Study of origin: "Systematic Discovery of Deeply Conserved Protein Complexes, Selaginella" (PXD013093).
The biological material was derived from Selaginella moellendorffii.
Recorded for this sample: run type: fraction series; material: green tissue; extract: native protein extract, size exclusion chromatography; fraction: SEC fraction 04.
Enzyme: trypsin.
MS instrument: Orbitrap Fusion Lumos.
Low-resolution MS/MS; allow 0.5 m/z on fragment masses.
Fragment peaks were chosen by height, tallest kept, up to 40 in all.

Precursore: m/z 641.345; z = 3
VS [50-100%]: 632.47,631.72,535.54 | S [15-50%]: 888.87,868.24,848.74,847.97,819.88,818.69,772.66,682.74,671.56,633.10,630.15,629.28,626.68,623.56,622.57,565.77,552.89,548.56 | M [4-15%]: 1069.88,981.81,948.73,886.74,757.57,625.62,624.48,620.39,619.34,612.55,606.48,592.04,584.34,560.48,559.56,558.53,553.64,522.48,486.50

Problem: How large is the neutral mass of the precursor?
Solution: With 1.00728 as the proton mass, (m/z − 1.00728) × 3 = 1921.013 Da.

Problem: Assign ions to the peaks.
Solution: 626.68 -> b10^2+, 818.69 -> y7, 671.56 -> y6, 565.77 -> y14^3+, 847.97 -> y14^2+, 630.15 -> y10^2+, 548.56 -> y9^2+, 552.89 -> b9^2+, 682.74 -> b11^2+, 558.53 -> y5

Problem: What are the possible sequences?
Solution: KVPHDSYNYFINLLAK
ID confidence: confident, 99%

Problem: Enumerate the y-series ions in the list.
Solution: y5, y6, y7, y9, y10 and y14.